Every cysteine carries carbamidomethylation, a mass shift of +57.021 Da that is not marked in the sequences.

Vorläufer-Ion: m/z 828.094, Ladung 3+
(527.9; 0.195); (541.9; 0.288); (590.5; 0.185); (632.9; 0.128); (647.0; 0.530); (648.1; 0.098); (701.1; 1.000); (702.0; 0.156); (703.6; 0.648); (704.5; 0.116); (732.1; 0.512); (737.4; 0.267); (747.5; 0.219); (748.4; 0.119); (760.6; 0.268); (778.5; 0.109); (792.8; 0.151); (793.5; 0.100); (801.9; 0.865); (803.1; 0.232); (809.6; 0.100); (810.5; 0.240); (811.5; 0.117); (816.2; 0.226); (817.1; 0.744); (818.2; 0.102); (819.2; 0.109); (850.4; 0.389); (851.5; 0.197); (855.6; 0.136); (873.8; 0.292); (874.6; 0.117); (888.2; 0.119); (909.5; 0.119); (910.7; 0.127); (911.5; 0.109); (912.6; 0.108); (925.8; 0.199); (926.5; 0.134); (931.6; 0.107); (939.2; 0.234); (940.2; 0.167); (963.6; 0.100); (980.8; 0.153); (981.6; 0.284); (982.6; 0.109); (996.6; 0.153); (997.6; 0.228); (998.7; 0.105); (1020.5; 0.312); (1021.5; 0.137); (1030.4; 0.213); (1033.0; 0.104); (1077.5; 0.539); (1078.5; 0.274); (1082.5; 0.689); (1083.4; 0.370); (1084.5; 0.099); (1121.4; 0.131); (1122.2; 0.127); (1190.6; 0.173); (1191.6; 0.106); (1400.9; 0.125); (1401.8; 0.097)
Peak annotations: 541.9: b9++, 590.5: b10++, 647.0: b11++, 701.1: y14++, 703.6: b12++, 732.1: b13++, 737.4: y7+, 760.6: b14++, 817.1: b15++, 850.4: y8+, 851.5: y8+ isotope, 873.8: b16++, 963.6: y9+, 981.6: b18++, 1020.5: y10+, 1021.5: y10+ isotope, 1077.5: y11+, 1078.5: y11+ isotope, 1082.5: b9+, 1083.4: b9+ isotope, 1190.6: y12+, 1191.6: y12+ isotope, 1400.9: y14+, 1401.8: y14+ isotope
ID: HYFHPDDGIPIIGGIIDTTTTAK 0.90
Explained intensity: 57%
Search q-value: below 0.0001
Precursor neutral mass: 2481.260 Da

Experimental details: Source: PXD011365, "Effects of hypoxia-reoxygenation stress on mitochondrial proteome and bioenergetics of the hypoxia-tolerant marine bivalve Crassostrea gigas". The sample comes from Magallana gigas. The sample: material: gill mitochondria; extract: phosphoprotein-enriched mitochondrial proteins. Digestion protease: trypsin. MS2 resolution: low (0.5 m/z tolerance).